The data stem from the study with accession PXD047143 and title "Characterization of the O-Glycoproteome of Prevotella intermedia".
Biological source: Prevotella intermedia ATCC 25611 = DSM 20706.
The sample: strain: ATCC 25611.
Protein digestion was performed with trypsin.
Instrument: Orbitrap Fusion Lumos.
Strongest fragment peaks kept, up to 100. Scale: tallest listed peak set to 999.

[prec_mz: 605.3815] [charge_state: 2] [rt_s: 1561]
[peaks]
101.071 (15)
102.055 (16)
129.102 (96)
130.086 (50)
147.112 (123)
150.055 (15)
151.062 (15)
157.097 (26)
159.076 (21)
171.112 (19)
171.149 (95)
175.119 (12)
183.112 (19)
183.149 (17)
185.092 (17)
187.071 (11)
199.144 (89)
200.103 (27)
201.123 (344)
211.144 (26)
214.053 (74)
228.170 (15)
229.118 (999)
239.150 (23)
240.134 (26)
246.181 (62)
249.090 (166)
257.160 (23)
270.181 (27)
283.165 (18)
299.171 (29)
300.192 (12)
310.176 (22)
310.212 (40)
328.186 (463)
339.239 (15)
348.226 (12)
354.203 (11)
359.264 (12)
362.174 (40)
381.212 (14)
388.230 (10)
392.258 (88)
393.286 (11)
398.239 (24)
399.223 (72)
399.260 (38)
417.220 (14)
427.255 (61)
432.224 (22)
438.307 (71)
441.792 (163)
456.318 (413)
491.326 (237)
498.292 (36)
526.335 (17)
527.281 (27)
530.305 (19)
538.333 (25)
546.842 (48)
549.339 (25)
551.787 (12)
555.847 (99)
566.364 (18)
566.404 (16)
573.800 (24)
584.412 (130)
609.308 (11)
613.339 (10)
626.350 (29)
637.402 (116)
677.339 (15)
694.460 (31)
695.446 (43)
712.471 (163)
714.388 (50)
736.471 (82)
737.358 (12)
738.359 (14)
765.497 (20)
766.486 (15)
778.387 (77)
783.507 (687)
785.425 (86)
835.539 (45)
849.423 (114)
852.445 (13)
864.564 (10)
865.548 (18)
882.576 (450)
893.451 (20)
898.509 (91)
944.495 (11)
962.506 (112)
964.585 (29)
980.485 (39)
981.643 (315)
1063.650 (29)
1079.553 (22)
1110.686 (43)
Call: VEVVAQKPLVK
How sure: high
Alternatives: none found
Modified residues: none
Theoretical neutral mass: 1208.7493 Da
Matched intensity: 77%
Bond coverage: 10 of 10
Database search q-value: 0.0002
Measured neutral mass: 1208.748 Da
Specificity: one end was not made by the enzyme
Order not fixed by the main ion series: none
Labelled peaks:
y1	147.11
y2	246.18
y3	359.26
y4	456.32
y5	584.41
y6	712.47
y7	783.51
y7^2	392.26
y8	882.58
y8^2	441.79
y9	981.64
y9^2	491.33
y10	1110.69
y10^2	555.85
b2	229.12
b3	328.19
b4	427.26
b5	498.29
b6	626.35
b9	964.59
b10	1063.65
y1-18	129.10
y1-17	130.09
y2-18	228.17
y4-18	438.31
y6-17	695.45
y6-17^2	348.23
y7-17	766.49
y8-17	865.55
y10-18^2	546.84
b3-18	310.18
a2	201.12
a3	300.19
a4	399.26
internal VA	171.11
internal VV-28	171.15
internal PL-28	183.15
internal VV	199.14
internal AQ	200.10
internal PL	211.14
internal QK	257.16
internal VVA	270.18
internal VAQ	299.17
internal PLV	310.21
internal KPL	339.24
internal VVAQ	398.24
internal EVVA	399.22
immonium Q	101.07
immonium E	102.06